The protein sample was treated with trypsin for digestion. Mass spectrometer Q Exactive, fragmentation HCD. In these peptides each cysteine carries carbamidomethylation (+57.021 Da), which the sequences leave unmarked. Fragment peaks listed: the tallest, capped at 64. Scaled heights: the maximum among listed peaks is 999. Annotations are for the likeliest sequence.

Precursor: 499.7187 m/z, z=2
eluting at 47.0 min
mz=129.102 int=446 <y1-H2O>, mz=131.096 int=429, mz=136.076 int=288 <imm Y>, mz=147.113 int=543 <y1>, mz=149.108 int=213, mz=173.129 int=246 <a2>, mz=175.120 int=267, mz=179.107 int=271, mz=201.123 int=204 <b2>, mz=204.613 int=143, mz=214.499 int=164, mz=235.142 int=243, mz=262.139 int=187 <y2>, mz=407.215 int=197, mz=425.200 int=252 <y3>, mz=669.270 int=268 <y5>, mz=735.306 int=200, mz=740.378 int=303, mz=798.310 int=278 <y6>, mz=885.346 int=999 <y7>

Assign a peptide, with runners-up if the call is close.
ISEEDYDK
Reliability: secure

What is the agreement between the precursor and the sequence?
m/z (calc) = 499.7193; error = -1.2 ppm.

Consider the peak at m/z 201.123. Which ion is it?
Ion: b2. m/z: 201.123. Corresponds to the first 2 residues (IS), charge 1+.

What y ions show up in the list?
y1, y2, y3, y5, y6 and y7.